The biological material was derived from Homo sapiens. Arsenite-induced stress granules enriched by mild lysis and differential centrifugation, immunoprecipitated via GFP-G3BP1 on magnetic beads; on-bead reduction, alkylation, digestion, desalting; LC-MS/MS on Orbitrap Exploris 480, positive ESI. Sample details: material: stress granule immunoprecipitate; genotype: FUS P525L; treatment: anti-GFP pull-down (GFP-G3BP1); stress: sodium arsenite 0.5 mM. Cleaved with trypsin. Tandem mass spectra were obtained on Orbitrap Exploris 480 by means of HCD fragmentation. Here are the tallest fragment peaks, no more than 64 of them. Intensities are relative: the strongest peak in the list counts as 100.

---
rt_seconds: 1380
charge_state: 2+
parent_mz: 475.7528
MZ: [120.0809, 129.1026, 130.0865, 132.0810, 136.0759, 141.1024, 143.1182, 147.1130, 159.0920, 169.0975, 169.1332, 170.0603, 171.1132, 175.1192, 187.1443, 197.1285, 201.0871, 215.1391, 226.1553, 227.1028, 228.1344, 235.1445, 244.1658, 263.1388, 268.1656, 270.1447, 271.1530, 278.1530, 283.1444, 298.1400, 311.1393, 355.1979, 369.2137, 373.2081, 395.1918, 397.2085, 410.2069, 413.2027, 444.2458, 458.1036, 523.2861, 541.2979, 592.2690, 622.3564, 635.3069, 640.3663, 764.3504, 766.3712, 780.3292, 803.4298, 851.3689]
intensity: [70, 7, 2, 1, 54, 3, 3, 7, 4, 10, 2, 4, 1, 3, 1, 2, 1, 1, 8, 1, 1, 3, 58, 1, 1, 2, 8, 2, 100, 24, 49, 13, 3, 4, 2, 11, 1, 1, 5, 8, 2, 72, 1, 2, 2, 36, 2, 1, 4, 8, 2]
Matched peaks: 147.1130 is y1 | 244.1658 is y2 | 373.2081 is y3 | 444.2458 is y4 | 541.2979 is y5 | 271.1530 is y5++ | 640.3663 is y6 | 803.4298 is y7 | 311.1393 is b2 | 410.2069 is b3 | 129.1026 is y1-H2O | 130.0865 is y1-NH3 | 226.1553 is y2-H2O | 355.1979 is y3-H2O | 523.2861 is y5-H2O | 622.3564 is y6-H2O | 283.1444 is a2 | 141.1024 is internal-PA-CO | 169.0975 is internal-PA | 169.1332 is internal-VP-CO | 197.1285 is internal-VP | 201.0871 is internal-AE | 227.1028 is internal-EP | 235.1445 is internal-YV-CO | 263.1388 is internal-YV | 268.1656 is internal-VPA | 298.1400 is internal-PAE | 395.1918 is internal-PAEP | 397.2085 is internal-VPAE | 120.0809 is F immonium | 136.0759 is Y immonium
Suggested sequence: FYVPAEPK
P(correct): 0.99
PTMs: none
Theoretical neutral mass: 949.4909 Da
Matched intensity: 92%
Cleavages seen: 7 of 7
Species: Homo sapiens
Precursor neutral mass: 949.491 Da
Peptide ends: one end was not made by the enzyme